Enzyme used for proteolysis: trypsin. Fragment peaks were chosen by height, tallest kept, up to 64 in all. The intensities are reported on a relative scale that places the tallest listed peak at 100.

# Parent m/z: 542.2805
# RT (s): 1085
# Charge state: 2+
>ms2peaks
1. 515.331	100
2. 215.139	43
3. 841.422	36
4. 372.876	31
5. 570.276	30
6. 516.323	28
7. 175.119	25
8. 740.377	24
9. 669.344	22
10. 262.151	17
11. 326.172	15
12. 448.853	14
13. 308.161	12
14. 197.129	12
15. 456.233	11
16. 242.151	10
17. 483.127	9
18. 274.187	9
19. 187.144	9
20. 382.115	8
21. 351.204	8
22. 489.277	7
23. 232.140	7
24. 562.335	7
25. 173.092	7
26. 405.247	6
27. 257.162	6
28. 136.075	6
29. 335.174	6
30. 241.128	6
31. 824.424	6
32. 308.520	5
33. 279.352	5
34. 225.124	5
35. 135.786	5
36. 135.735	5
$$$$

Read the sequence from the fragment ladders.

The precursor's neutral mass is 1082.546 Da, given m/z 542.2805 and charge 2+.

y ions: C-terminus first, starting mass water plus a proton (19.018):
y1 175.119: +156.101 = R
y2 232.140: +57.021 = G
y4 456.233: +224.093 = perhaps H + S (order unknown)
y5 570.276: +114.043 = N
y6 669.344: +99.068 = V
y7 740.377: +71.033 = A
y8 841.422: +101.045 = T
From the end of the y ladder to the whole peptide (MH+): 242.13 = perhaps E + L/I, or K + N (order unknown)

These steps get as far as [242.13]TAVN[224.093]GR, leaving the gaps open.

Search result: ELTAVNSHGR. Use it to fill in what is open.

242.13 Da is EL, whose residues add up to 242.127.
224.093 Da is SH, whose residues add up to 224.091.
The peptide's calculated mass is 1082.547 Da.

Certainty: confident, 99%
Fragment matches:
175.12	y1
215.14	a2
225.12	b2-H2O
232.14	y2
326.17	b3-H2O
335.17	y6 2+
456.23	y4
570.28	y5
669.34	y6
740.38	y7
841.42	y8